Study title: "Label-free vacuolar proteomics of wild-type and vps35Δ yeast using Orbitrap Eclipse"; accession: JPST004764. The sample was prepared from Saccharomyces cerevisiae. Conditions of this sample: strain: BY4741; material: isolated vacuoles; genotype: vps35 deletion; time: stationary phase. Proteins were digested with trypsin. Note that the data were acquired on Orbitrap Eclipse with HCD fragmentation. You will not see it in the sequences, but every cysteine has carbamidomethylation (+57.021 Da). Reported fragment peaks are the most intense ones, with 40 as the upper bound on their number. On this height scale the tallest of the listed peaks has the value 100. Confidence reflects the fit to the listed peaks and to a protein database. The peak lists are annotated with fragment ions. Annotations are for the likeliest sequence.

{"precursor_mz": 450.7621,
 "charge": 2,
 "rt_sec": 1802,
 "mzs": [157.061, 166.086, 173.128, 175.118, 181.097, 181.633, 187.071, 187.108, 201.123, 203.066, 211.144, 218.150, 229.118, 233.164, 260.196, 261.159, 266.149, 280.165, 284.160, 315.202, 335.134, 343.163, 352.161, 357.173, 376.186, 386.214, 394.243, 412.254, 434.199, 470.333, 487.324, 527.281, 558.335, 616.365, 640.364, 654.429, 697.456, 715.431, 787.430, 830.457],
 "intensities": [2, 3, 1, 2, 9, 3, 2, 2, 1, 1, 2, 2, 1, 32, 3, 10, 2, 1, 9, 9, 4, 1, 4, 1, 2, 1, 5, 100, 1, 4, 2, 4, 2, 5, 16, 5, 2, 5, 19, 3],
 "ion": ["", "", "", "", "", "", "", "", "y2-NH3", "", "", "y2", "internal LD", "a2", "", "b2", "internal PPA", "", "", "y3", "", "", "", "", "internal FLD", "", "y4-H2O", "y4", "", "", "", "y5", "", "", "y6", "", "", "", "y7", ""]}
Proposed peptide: IFLDPPAK
Confidence in the match: near certain, 99%
Other candidates: nothing close
Calculated monoisotopic mass: 899.5117 Da; Intensity explained: 72%; From protein: Phosphatidylinositol transfer protein PDR17 (PDR17, P53844); Location: 25-32; Observed mass: 899.510 Da; Residues whose order the peaks leave open: A7-K8